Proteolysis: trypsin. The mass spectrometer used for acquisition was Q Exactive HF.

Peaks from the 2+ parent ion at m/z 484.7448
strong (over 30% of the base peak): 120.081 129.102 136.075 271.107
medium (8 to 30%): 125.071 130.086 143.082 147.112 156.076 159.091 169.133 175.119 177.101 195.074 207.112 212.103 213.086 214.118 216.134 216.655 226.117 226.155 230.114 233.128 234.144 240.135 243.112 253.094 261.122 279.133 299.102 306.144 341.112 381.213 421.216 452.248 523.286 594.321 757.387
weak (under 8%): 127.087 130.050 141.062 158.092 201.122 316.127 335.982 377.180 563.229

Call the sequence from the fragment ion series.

The neutral mass of the precursor (m/z 484.7448, 2+) is 967.475 Da.

The y ladder begins at 19.018 (water plus a proton) and is read from the C-terminus:
y1 147.112: +128.094 = K
y2 234.144: +87.032 = S
y3 381.213: +147.069 = F
y4 452.248: +71.035 = A
y5 523.286: +71.038 = A
y6 594.321: +71.035 = A
y7 757.387: +163.066 = Y
From the last y ion up to MH+: 211.10 = tentatively N + P, order unknown

Result: [211.10 Da]YAAAFSK, incomplete where a mass is shown.

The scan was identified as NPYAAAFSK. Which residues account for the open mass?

NP accounts for the 211.10 gap (calc. 211.096).
Its calculated mass is 967.476 Da, and the precursor gives 967.475.

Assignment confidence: 0.99
Ion assignments: 147.112 [y1]; 234.144 [y2]; 381.213 [y3]; 452.248 [y4]; 523.286 [y5]; 594.321 [y6]; 757.387 [y7]; 212.103 [b2]; 129.102 [y1-H2O]; 130.086 [y1-NH3]; 216.134 [y2-H2O]; 195.074 [b2-NH3]; 214.118 [internal AAA]; 306.144 [internal YAA]; 377.180 [internal YAAA]; 120.081 [immonium F]; 136.075 [immonium Y]